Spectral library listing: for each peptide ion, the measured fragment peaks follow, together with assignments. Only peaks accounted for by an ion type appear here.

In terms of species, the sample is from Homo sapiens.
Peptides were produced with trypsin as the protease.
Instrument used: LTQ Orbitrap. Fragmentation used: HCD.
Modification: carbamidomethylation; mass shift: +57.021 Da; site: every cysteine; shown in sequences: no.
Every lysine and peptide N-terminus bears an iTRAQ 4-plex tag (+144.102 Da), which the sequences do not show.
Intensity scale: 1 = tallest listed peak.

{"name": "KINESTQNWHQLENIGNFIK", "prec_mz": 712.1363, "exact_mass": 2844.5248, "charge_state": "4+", "Mz": [110.071, 120.081, 159.092, 209.161, 274.192, 291.218, 322.724, 386.291, 387.245, 404.302, 417.315, 421.756, 430.761, 472.278, 481.286, 530.397, 536.309, 545.314, 551.371, 552.293, 552.626, 602.335, 633.002, 633.335, 644.441, 648.388, 665.414, 671.013, 695.375, 695.876, 705.410, 722.436, 763.904, 773.488, 827.934, 828.433], "y": [0.147, 0.171, 0.046, 0.036, 0.044, 1.000, 0.151, 0.032, 0.193, 0.906, 0.034, 0.072, 0.176, 0.046, 0.040, 0.033, 0.041, 0.085, 0.315, 0.078, 0.128, 0.151, 0.058, 0.100, 0.053, 0.050, 0.174, 0.054, 0.060, 0.077, 0.100, 0.437, 0.066, 0.052, 0.040, 0.062], "assignment": ["Imm-H", "Imm-F", "Imm-W", "b1^2", "y1-NH3", "y1", "b3^2", "y2-H2O", "b4^2", "y2", "b1", "b5-H2O^2", "b5^2", "b6-H2O^2", "b6^2", "b2", "b7-H2O^2", "b7^2", "y3", "b11^3", "b11^3 isotope", "b8^2", "b13^3", "b13^3 isotope", "b3", "y4-NH3", "y4", "b14^3", "b9^2", "b9^2 isotope", "y5-NH3", "y5", "b10^2", "b4", "b11^2", "b11^2 isotope"]}
P(correct): 99%